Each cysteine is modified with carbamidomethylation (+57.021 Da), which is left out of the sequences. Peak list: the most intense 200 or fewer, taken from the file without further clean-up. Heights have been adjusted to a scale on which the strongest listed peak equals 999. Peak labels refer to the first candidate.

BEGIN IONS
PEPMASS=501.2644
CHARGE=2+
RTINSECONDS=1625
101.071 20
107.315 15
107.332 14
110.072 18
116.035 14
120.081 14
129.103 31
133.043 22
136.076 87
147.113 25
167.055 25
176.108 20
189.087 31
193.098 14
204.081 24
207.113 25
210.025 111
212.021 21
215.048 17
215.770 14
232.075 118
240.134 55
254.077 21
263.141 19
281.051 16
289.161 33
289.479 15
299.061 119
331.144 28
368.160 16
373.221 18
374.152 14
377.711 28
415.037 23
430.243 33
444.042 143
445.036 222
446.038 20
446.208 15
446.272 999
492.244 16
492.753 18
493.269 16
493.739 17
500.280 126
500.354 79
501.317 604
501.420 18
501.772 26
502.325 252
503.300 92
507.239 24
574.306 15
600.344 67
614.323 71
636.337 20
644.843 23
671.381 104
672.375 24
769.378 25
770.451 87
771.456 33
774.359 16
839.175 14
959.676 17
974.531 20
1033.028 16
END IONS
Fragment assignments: 373.221: y3 +TPR, 430.243: y4 +G, 600.344: y6 +VA, 671.381: y7 +A, 770.451: y8 +V, 232.075: b2 +AC, 331.144: b3 +V, 204.081: a2, 492.753: prec-NH3^2, 133.043: imm(C(cam)), 771.456: y8 13C
Top hit: ACVAVAGTPR - 0.99
Modified residues: only the fixed ones; Formula: C41H72N14O13S; Mass error: +1.8 ppm; Share of listed intensity explained: 13%; Cleavages seen: 5 of 9; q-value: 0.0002; From protein: Melatonin-related receptor (Gpr50, A6KUL8); Organism: Rattus norvegicus; Order not shown by the fragments: A1-C2, V5-A6, T8-R10

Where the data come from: The sample was taken from Rattus norvegicus. Experimental condition: strain: Sprague-Dawley; material: primary hippocampal neurons; extract: streptavidin pull-down of biotinylated proteins. Protease for the digest: trypsin. Fragmentation by HCD.